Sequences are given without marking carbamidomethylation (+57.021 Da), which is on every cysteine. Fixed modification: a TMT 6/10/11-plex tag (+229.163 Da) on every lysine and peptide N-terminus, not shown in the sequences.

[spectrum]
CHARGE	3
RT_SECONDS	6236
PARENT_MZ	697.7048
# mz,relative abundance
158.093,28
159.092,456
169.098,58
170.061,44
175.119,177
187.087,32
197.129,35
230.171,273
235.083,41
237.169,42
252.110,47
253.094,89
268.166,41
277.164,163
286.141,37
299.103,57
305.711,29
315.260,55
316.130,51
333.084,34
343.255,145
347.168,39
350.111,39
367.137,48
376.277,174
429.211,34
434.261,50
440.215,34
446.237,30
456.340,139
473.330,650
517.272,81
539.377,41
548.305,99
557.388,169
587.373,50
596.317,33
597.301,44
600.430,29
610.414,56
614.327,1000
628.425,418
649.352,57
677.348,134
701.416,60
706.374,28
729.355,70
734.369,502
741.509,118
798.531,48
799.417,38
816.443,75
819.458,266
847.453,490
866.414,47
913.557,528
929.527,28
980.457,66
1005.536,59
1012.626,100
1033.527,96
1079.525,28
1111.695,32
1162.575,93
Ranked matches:
1. GFNEGLWEIDNNPK: 99%
Elemental formula: C89[13C]8H145N21[15N]2O28
Theoretical neutral mass: 2090.0838 Da
Cleavages seen: 12 of 13
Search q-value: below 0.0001
Protein match: PC4 and SFRS1-interacting protein (Psip1, Q99JF8)
Protein's organism: Mus musculus
Measured neutral mass: 2090.093 Da
Stretches of unproven order: G1-F2
Assigned peaks: imm W (159.092), cleaved tag (230.171), y2²⁺ (237.169), y1 (376.277), int LWE (429.211), b2 (434.261), y2 (473.330), b3 (548.305), y3 (587.373), a4 (649.352), b4 (677.348), y4 (701.416), a5 (706.374), b5 (734.369), y5-NH3 (799.417), y5 (816.443), a6 (819.458), b6 (847.453), y6 (929.527), a7 (1005.536), b7 (1033.527), b8 (1162.575)
Probable co-eluting peptide: LITAIGDVVNHDPAVGDR, 3+, precursor 697.72. Ions: y1 (175.119), y3 (347.168), y4 (446.237), b2 (456.340), y5 (517.272), b3 (557.388), y6 (614.327), b4 (628.425), y7 (729.355), b5 (741.509), b6 (798.531), y8 (866.414), b7 (913.557), y9 (980.457), b8 (1012.626), y10 (1079.525), b9 (1111.695)

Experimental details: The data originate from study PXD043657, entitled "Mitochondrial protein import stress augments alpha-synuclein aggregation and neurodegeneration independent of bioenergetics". Derived from Mus musculus. Recorded for this sample: material: spinal cord, Triton X-100 insoluble fraction; extract: 0.5% Triton X-100 insoluble fraction. Proteins were proteolysed with trypsin. MS used: Orbitrap Fusion Lumos.